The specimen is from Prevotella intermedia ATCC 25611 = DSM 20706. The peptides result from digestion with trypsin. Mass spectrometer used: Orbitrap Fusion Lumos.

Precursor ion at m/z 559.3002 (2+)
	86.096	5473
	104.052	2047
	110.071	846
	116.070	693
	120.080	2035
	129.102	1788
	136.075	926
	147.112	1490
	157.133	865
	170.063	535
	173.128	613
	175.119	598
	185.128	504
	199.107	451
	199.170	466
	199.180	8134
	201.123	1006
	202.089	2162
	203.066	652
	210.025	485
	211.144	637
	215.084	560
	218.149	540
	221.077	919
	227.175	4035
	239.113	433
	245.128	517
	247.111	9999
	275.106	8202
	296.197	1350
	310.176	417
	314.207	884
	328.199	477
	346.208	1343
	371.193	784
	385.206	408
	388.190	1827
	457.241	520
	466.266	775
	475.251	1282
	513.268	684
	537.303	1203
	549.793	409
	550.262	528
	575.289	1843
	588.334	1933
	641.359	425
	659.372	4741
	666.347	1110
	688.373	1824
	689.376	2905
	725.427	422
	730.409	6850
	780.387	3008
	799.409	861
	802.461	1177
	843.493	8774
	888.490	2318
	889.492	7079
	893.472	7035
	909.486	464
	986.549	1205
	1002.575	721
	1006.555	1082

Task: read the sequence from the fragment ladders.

For the precursor at m/z 559.3002 in charge state 2+, the neutral mass is 1116.586 Da.

y ladder (C-terminus first), start = water + proton (19.018):
y1 147.112: +128.094 = K
y2 218.149: +71.037 = A
y3 346.208: +128.059 = Q
y4 475.251: +129.043 = E
y5 588.334: +113.083 = L/I
y6 659.372: +71.038 = A
y7 730.409: +71.037 = A
y8 843.493: +113.084 = L/I
y9 986.549: +143.056 = E(+14.02)
Taking the last y ion from MH+ leaves 131.04 = M

The b-ion series, read from the N-terminus, with a start of 1.007 (one proton):
b2 275.106: +274.099 = tentatively H + H
b3 388.190: +113.084 = L/I

Assigned peptide ME(+14.02)LAALEQAK, theoretical mass 1116.585 Da. The mass differences alone cannot distinguish L from I.

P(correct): 90%
Labelled peaks: 86.10 = imm. L/I, 104.05 = imm. M, 129.10 = y1-H2O, 147.11 = y1, 157.13 = internal-LA-CO, 185.13 = internal-LA, 201.12 = y2-NH3, 218.15 = y2, 247.11 = a2, 275.11 = b2, 328.20 = y3-H2O, 346.21 = y3, 371.19 = internal-LEQ, 385.21 = internal-AALE, 388.19 = b3, 457.24 = y4-H2O, 475.25 = y4, 588.33 = y5, 641.36 = y6-H2O, 659.37 = y6, 730.41 = y7, 843.49 = y8, 986.55 = y9